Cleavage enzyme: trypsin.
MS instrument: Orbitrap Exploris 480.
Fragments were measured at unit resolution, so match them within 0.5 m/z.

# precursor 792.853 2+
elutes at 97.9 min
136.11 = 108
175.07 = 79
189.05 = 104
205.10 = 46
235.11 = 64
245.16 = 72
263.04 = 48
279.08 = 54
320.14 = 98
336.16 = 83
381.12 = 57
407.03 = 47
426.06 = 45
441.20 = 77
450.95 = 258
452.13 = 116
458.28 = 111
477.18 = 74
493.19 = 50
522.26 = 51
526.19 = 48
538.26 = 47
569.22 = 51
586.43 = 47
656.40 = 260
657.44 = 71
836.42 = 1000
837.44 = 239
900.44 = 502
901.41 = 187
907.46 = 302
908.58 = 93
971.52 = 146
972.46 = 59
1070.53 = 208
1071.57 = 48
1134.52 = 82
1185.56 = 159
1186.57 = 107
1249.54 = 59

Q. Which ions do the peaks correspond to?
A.
175.07  y1 +R
458.28  y3 +PW
656.40  y5 +PT
900.44  y7 +PM(ox)
450.95  y7²⁺
971.52  y8 +A
1134.52  y9 +Y
1249.54  y10 +D
189.05  b2 +MG
336.16  b3 +F
441.20  y3-NH3
136.11  immonium Y
657.44  y5 iso1
901.41  y7 iso1
972.46  y8 iso1

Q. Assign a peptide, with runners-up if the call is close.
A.
1) MGFDYAPM(ox)PTPWR (0.99)